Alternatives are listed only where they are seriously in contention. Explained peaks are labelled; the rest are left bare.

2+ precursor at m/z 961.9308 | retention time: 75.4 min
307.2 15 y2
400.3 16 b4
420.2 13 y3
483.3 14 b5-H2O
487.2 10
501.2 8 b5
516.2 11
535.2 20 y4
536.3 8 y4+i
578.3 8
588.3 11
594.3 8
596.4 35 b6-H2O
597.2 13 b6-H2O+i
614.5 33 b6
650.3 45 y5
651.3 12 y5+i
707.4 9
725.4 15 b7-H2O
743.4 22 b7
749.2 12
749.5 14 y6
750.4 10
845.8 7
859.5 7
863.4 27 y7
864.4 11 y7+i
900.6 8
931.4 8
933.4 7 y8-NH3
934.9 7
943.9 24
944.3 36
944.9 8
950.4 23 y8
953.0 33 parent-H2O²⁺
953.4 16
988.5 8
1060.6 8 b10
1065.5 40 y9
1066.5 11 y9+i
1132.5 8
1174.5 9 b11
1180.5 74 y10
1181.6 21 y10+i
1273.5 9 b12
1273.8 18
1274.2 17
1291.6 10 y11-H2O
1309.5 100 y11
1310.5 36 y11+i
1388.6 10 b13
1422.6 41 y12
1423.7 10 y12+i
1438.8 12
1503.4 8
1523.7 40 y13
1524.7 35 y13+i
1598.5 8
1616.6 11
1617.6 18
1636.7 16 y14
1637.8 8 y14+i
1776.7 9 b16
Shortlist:
1. ASQITLEDDSNVDDLC(+57.02)K: 0.99
Elemental formula: C77H127N21O34S; Intensity explained: 74%; Bond coverage: 14 of 16; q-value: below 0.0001; Measured neutral mass: 1921.847 Da; Residues the ladder does not order: A1-Q3

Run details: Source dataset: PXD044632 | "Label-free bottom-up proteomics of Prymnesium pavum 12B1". Source species: Prymnesium parvum. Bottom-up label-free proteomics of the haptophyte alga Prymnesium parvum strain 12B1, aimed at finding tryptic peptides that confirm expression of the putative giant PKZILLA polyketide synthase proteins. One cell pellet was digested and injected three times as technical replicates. The sample: strain: 12B1; material: lyophilized cell pellet; extract: tryptic peptides (urea/SDS lysate). The sample was digested using trypsin. The mass spectrometer used was Orbitrap Fusion, with CID as the fragmentation method. Fragments were measured at unit resolution, so match them within 0.5 m/z.